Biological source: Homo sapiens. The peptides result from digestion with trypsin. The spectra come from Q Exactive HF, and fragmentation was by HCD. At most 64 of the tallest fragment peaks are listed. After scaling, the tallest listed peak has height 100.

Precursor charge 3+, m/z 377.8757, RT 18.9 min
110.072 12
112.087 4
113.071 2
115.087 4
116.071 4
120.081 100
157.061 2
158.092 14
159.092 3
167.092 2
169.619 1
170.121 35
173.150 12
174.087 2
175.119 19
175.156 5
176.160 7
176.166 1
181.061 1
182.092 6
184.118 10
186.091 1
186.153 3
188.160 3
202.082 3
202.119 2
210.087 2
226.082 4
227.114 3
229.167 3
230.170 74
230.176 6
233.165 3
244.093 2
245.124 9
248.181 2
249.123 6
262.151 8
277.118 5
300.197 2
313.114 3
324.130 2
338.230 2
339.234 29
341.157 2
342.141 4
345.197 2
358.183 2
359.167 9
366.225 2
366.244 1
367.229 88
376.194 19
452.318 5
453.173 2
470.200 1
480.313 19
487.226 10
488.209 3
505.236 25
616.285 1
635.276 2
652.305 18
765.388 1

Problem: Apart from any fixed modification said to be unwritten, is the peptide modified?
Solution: Yes, it has a TMT 6/10/11-plex tag on the N-terminus.

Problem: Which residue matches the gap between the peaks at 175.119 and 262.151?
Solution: Gap 87.032: serine (S), residue mass 87.032.

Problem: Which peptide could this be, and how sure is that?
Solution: [TMT6plex]-HLFENSR (99%)

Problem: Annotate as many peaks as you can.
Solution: immonium H = 110.072, immonium R-NH3 = 112.087, immonium F = 120.081, y1-NH3 = 158.092, int. NS-CO = 174.087, y1 = 175.119, b1++ = 184.118, int. NS = 202.082, int. EN-H2O = 226.082, whole tag = 230.170, int. EN = 244.093, y2-NH3 = 245.124, int. FE-CO = 249.123, y2 = 262.151, int. FE = 277.118, a1 = 339.234, y3-H2O = 358.183, y3-NH3 = 359.167, b1 = 367.229, y3 = 376.194, a2 = 452.318, b2 = 480.313, y4-H2O = 487.226, y4-NH3 = 488.209, y4 = 505.236, y5-NH3 = 635.276, y5 = 652.305, y6 = 765.388

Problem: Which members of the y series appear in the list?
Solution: y1, y2, y3, y4, y5 and y6.

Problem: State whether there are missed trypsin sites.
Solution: No site was missed.

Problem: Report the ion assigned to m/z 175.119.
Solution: The signal at m/z 175.119 is annotated y1: the last residue (R), charge 1+.